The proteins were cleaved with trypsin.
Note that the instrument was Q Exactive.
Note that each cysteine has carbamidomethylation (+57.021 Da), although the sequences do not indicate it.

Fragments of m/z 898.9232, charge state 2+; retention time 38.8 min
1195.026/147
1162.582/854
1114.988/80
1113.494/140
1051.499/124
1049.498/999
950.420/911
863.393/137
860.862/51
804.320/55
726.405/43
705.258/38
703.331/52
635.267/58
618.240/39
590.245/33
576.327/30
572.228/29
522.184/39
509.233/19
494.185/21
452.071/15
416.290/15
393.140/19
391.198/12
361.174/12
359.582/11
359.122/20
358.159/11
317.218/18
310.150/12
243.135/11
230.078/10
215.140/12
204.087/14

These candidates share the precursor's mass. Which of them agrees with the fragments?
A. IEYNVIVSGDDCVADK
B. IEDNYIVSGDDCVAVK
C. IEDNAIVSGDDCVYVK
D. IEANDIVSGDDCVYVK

Candidate B.

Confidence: very likely, 85%
Not ruled out: LEDNYIVSGDDCVAVK (long shot, 15%)
Fragment matches, assuming the first:
mz,ion
215.140,a2
230.078,internal DN
243.135,b2
317.218,y3
358.159,b3
359.122,internal EDN
391.198,internal NYI
393.140,internal DNY
416.290,y4
522.184,internal EDNY
576.327,y5
618.240,b5-17
635.267,b5
863.393,y8
950.420,y9
1049.498,y10
1162.582,y11